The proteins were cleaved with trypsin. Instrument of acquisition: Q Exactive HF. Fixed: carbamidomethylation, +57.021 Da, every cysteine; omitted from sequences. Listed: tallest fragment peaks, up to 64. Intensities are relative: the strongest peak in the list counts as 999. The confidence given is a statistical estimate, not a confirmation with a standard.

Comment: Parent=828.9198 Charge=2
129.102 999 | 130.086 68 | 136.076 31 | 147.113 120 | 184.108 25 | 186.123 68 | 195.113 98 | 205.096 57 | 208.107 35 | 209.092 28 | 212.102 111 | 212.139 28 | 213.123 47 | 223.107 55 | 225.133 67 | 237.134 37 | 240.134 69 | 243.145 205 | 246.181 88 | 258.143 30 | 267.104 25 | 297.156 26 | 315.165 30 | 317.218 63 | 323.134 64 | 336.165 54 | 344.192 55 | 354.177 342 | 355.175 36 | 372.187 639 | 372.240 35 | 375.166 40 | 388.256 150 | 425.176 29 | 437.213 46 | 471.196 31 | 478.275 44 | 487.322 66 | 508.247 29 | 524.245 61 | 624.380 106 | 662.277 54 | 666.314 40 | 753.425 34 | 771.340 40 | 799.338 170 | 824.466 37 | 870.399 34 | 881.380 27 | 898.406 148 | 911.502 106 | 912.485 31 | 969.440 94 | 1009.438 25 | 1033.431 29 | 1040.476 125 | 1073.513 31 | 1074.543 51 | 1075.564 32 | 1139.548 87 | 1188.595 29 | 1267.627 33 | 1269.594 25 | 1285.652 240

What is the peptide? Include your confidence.
GGKEPNYSAEHVAAVK, 0.99

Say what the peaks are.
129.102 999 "y1-H2O" | 130.086 68 "y1-NH3" | 136.076 31 "imm(Y)" | 147.113 120 "y1" | 184.108 25 "internal PN-CO" | 186.123 68 "internal GK" | 195.113 98 "unassigned" | 205.096 57 "unassigned" | 208.107 35 "unassigned" | 209.092 28 "unassigned" | 212.102 111 "internal PN" | 212.139 28 "unassigned" | 213.123 47 "unassigned" | 223.107 55 "unassigned" | 225.133 67 "b3-H2O" | 237.134 37 "internal HV" | 240.134 69 "internal KE-H2O" | 243.145 205 "b3" | 246.181 88 "y2" | 258.143 30 "internal KE" | 267.104 25 "unassigned" | 297.156 26 "internal GKE-H2O" | 315.165 30 "internal GKE" | 317.218 63 "y3" | 323.134 64 "unassigned" | 336.165 54 "unassigned" | 344.192 55 "a4" | 354.177 342 "b4-H2O" | 355.175 36 "unassigned" | 372.187 639 "b4" | 372.240 35 "unassigned" | 375.166 40 "internal PNY" | 388.256 150 "y4" | 425.176 29 "internal SAEH" | 437.213 46 "internal AEHV" | 471.196 31 "unassigned" | 478.275 44 "unassigned" | 487.322 66 "y5" | 508.247 29 "unassigned" | 524.245 61 "unassigned" | 624.380 106 "y6" | 662.277 54 "internal PNYSAE" | 666.314 40 "unassigned" | 753.425 34 "y7" | 771.340 40 "unassigned" | 799.338 170 "unassigned" | 824.466 37 "y8" | 870.399 34 "unassigned" | 881.380 27 "unassigned" | 898.406 148 "unassigned" | 911.502 106 "y9" | 912.485 31 "unassigned" | 969.440 94 "unassigned" | 1009.438 25 "unassigned" | 1033.431 29 "unassigned" | 1040.476 125 "unassigned" | 1073.513 31 "unassigned" | 1074.543 51 "y10" | 1075.564 32 "unassigned" | 1139.548 87 "unassigned" | 1188.595 29 "y11" | 1267.627 33 "y12-H2O" | 1269.594 25 "b12" | 1285.652 240 "y12"